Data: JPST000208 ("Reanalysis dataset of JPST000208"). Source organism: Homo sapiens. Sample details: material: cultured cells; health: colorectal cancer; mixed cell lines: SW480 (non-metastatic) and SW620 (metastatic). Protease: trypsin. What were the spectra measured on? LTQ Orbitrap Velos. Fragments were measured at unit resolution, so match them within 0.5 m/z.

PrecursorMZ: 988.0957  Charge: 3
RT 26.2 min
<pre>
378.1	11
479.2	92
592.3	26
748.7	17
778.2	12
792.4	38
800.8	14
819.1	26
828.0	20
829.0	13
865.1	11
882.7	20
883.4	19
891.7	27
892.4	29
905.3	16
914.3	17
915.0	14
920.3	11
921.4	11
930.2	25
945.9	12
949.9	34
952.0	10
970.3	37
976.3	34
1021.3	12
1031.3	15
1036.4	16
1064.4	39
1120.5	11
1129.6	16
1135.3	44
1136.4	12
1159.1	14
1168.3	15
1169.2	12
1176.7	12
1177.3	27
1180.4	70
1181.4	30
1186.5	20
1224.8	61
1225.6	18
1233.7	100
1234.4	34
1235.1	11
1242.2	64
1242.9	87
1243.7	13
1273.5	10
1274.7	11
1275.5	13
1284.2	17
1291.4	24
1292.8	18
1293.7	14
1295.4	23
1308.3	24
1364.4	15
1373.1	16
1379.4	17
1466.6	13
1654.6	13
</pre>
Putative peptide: SSGGKGGSC(cam)SQAAC(cam)SNSAQGSDESLITC(cam)KA
Match probability: 99%
Theoretical neutral mass: 2961.2499 Da; Mass error: +5.2 ppm; Backbone bonds with an ion: 20 of 29; Protein match: HLA class I histocompatibility antigen, C alpha chain (HLA-C, P10321); Location: 337-366
Peak identities:
<pre>
378.1	11 [y3]
479.2	92 [y4]
592.3	26 [y5]
748.7	17 [b16 2+]
778.2	12 [b9]
792.4	38 [y7]
800.8	14 [?]
819.1	26 [?]
828.0	20 [b18 2+]
829.0	13 [?]
865.1	11 [b10]
882.7	20 [?]
883.4	19 [?]
891.7	27 [b19 2+]
892.4	29 [?]
905.3	16 [?]
914.3	17 [y17 2+]
915.0	14 [?]
920.3	11 [b20 2+]
921.4	11 [y8]
930.2	25 [y28 3+]
945.9	12 [?]
949.9	34 [y18 2+]
952.0	10 [?]
970.3	37 [?]
976.3	34 [b11-NH3 or y19-H2O 2+]
1021.3	12 [b22 2+]
1031.3	15 [?]
1036.4	16 [y9]
1064.4	39 [b12]
1120.5	11 [b24-H2O 2+]
1129.6	16 [b24 2+]
1135.3	44 [b13]
1136.4	12 [b13 isotope]
1159.1	14 [?]
1168.3	15 [?]
1169.2	12 [?]
1176.7	12 [?]
1177.3	27 [?]
1180.4	70 [y11]
1181.4	30 [y11 isotope]
1186.5	20 [b25 2+]
1224.8	61 [?]
1225.6	18 [?]
1233.7	100 [b26-H2O 2+]
1234.4	34 [?]
1235.1	11 [?]
1242.2	64 [?]
1242.9	87 [b26 2+]
1243.7	13 [?]
1273.5	10 [y25 2+]
1274.7	11 [?]
1275.5	13 [?]
1284.2	17 [?]
1291.4	24 [y12-NH3]
1292.8	18 [?]
1293.7	14 [?]
1295.4	23 [b14]
1308.3	24 [y12]
1364.4	15 [?]
1373.1	16 [b28 2+]
1379.4	17 [y13]
1466.6	13 [y14]
1654.6	13 [b18]
</pre>